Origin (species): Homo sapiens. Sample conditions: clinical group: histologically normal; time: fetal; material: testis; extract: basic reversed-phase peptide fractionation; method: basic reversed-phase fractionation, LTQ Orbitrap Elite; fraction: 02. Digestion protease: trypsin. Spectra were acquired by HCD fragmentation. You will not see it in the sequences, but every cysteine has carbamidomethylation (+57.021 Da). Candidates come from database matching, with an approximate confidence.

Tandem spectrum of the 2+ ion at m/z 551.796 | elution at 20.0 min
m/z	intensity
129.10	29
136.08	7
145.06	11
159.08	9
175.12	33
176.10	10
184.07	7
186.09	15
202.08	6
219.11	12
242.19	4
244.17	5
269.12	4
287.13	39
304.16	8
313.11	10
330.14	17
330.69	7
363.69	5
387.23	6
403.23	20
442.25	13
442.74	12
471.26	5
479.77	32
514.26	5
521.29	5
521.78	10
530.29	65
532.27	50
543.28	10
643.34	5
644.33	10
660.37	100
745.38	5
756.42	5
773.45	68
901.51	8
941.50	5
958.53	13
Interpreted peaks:
660.37 → y5
773.45 → y6
532.27 → y4
287.13 → y2-NH3
175.12 → y1
479.77 → y8^2+
403.23 → y3
330.14 → b3
186.09 → int GQ
958.53 → y8
442.25 → y7-H2O^2+
442.74 → y7-NH3^2+
145.06 → b1
313.11 → b3-NH3
543.28 → parent-NH3^2+
304.16 → y2
901.51 → y7
184.07 → b2-H2O
330.69 → y5^2+
387.23 → y6^2+
202.08 → b2
643.34 → y5-NH3
756.42 → y6-NH3
514.26 → y4-H2O
941.50 → y8-NH3
471.26 → y8-NH3^2+
242.19 → int IK
Likeliest peptide: [Carbamyl]-TGQIKEVER 0.99
Modifications: carbamylation on the N-terminus; Matched intensity: 74%; Bonds covered: 8 of 8; Residues whose order the peaks leave open: none